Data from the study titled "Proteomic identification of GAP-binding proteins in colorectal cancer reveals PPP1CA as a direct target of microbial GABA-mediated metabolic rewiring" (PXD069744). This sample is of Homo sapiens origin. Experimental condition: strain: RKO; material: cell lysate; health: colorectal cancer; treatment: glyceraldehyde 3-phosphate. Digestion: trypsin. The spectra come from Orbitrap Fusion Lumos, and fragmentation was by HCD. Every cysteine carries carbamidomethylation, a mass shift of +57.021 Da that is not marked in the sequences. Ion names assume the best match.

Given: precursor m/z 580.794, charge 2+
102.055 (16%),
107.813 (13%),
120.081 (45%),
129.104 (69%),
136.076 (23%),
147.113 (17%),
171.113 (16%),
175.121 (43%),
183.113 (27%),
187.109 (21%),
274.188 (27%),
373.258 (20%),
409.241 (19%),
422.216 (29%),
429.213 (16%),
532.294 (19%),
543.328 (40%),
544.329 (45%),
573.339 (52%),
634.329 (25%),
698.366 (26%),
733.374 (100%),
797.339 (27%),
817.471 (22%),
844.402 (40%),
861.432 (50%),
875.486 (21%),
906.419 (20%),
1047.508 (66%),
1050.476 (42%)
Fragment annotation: 102.055 [imm. E], 171.113 [b2], 175.121 [y1], 274.188 [y2], 373.258 [y3], 422.216 [y7-H2O^2], 573.339 [y5], 733.374 [y6], 844.402 [y7-NH3], 861.432 [y7], 1047.508 [y9]
Sequence: LGEQCEAVVR
Conf.: 0.99
Modified residues: only the fixed ones
Chemical formula: C47H81N15O17S
Monoisotopic mass: 1159.5656 Da
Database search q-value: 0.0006
Organism: Homo sapiens